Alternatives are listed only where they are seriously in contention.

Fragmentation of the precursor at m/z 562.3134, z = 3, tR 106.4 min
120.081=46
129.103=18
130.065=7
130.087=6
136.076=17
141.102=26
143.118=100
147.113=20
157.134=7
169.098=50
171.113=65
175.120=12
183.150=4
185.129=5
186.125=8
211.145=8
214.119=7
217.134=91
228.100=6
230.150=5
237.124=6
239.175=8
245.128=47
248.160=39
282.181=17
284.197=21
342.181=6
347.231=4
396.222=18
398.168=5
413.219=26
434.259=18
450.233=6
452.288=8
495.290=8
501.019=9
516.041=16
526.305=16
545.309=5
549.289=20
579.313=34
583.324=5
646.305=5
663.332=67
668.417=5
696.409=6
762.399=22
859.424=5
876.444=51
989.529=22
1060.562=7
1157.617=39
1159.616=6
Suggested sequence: GLLPFPAINVNDSVTK 99%
Chemical formula: C77H125N19O23; Monoisotopic mass: 1683.9196 Da; Precursor error: -0.7 ppm; Matched intensity: 89%; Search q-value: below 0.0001; Source protein: Adenosylhomocysteinase (ahcY, A1B5H5); Precursor neutral mass: 1683.918 Da; Residues the ladder does not order: G1-L2, P4-F5
Identified fragments:
143.118 a2+
217.134 internal-PF-CO
663.332 y6+
171.113 b2+
876.444 y8+
169.098 internal-PA
245.128 internal-PF
120.081 immonium F
248.160 y2+
1157.617 y11+
579.313 y11++
141.102 internal-PA-CO
413.219 internal-PFPA
989.529 y9+
762.399 y7+
284.197 b3+
147.113 y1+
549.289 y5+
434.259 y4+
129.103 y1-H2O+
396.222 internal-PAIN
282.181 internal-PAI
526.305 internal-PFPAI
211.145 internal-LP
495.290 internal-PAINV
186.125 internal-NV-CO
157.134 internal-AI-CO
214.119 internal-NV
1060.562 y10+
342.181 internal-PFP
696.409 b7+
130.087 y1-NH3+
859.424 y8-NH3+
668.417 a7+
646.305 y6-NH3+
230.150 y2-H2O+
185.129 internal-AI
347.231 y3+
183.150 internal-LP-CO

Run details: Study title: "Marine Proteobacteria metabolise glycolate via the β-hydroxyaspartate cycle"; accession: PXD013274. Taxonomy: Paracoccus denitrificans PD1222. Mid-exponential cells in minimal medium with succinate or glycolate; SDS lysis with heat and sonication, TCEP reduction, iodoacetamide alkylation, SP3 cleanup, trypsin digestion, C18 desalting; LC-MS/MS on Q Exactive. Recorded for this sample: strain: PD1222; material: cells; time: mid-exponential phase; extract: SDS lysate, tryptic peptides (SP3). Digestion protease: trypsin. Instrument for these spectra: Q Exactive.